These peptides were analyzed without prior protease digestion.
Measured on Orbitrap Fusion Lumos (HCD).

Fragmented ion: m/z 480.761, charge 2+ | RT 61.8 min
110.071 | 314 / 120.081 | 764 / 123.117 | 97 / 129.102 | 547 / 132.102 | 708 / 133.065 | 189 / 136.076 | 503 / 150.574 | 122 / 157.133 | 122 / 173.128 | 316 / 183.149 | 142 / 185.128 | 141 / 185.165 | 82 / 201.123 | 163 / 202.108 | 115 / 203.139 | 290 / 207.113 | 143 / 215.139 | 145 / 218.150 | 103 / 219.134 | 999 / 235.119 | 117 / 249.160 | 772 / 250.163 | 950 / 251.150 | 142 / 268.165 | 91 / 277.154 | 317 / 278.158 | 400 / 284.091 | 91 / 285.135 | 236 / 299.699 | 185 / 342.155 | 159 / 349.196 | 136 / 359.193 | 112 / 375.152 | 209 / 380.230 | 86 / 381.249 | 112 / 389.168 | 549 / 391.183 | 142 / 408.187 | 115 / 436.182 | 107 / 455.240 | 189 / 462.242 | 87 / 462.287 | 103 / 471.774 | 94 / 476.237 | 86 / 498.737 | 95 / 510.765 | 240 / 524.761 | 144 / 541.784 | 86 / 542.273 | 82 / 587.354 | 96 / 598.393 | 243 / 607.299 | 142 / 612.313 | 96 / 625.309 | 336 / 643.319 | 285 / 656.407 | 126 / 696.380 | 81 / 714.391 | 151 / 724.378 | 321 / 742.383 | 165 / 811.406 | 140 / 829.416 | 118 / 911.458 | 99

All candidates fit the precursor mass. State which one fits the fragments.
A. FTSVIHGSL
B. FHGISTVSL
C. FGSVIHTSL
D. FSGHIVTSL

B. The b and y ions that match come to 5 for A, 9 for B, 4 for C and 5 for D.

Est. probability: 99%
Annotated peaks: y2 at 219.134, immonium F at 120.081, y1 at 132.102, b6-H2O at 625.309, b7-H2O at 724.378, immonium H at 110.071, b6 at 643.319, b2 at 285.135, b4 at 455.240, b7 at 742.383, y2-H2O at 201.123, b3 at 342.155, a7 at 714.391, b8-H2O at 811.406, b8 at 829.416, int(GIST) at 359.193, b5 at 542.273